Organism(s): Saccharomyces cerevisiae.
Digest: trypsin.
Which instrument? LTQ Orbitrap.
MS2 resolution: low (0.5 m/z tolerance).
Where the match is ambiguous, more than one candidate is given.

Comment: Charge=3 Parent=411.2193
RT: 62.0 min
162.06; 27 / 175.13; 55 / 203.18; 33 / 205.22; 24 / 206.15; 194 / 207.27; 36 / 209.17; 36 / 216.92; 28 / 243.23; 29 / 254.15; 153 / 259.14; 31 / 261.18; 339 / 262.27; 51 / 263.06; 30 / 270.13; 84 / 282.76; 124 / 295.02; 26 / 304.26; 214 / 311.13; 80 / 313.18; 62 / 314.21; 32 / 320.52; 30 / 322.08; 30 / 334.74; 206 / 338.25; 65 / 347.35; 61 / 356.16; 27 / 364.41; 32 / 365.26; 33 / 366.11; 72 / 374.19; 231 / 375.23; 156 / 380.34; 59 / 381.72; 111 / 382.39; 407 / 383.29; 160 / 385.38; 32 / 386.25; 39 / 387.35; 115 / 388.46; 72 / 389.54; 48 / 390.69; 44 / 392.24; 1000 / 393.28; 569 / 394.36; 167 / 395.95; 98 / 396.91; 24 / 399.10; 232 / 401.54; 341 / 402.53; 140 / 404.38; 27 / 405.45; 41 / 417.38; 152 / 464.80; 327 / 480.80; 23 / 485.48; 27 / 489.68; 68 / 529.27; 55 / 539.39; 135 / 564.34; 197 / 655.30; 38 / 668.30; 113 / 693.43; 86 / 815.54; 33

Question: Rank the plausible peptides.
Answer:
1) RPGVEEFLER	confident, 99%

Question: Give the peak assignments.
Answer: 175.13 y1; 254.15 b2; 261.18 b5-H2O++; 270.13 b5++; 282.76 y4++; 304.26 y2; 334.74 b6++; 347.35 y5++; 392.24 b4-H2O; 417.38 y3; 464.80 b8++; 539.39 b5; 564.34 y4; 668.30 b6; 693.43 y5; 815.54 b7

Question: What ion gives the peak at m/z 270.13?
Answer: m/z 270.13: b5++, the first 5 residues (RPGVE), charge 2+.

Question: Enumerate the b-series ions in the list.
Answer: b2, b5, b6, b7 and b8.

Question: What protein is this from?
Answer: Phosphatase PSR1 (PSR1, Q07800), residues 299 to 308.